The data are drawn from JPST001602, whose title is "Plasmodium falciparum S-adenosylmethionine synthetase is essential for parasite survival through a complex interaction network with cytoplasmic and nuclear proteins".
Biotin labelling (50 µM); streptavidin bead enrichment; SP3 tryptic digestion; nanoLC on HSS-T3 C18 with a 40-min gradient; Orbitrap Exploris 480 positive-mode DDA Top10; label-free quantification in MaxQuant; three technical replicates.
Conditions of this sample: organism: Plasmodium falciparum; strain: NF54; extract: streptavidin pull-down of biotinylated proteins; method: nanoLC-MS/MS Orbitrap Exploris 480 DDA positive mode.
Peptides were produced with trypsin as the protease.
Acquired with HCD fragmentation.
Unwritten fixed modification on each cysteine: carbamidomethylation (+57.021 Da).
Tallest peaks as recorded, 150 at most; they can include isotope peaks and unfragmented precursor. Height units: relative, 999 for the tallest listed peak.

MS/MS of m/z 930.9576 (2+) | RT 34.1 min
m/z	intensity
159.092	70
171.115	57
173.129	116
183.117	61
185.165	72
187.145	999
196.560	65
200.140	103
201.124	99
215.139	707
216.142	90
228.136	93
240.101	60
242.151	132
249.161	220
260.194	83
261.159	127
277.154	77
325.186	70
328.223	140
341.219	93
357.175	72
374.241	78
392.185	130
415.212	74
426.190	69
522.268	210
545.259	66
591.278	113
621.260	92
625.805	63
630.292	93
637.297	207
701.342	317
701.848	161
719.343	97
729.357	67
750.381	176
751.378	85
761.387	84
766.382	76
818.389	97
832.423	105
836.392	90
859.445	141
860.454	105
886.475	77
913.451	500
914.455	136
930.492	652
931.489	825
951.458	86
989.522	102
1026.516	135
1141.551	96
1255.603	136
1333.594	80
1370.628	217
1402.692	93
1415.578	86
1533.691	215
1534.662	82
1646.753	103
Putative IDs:
- TILYDNDIYLDNFNK: 0.99
Modifications: none | Chemical formula: C85H125N19O28 | Monoisotopic mass: 1859.8941 Da | Precursor mass error: +3.5 ppm | Backbone bonds with an ion: 11 of 14 | Cleavage: one end was not made by the enzyme | Residues the ladder does not order: T1-I2, N12-F13, N14-K15
Identified fragments:
m/z 187.145: a2
m/z 215.139: b2
m/z 216.142: b2 isotope
m/z 249.161: internal LY-CO
m/z 261.159: y2
m/z 277.154: internal LY
m/z 328.223: b3
m/z 392.185: internal LYD
m/z 522.268: y4
m/z 637.297: y5
m/z 750.381: y6
m/z 751.378: y6 isotope
m/z 913.451: y7
m/z 914.455: y7 isotope
m/z 1026.516: y8
m/z 1141.551: y9
m/z 1255.603: y10
m/z 1370.628: y11
m/z 1533.691: y12
m/z 1646.753: y13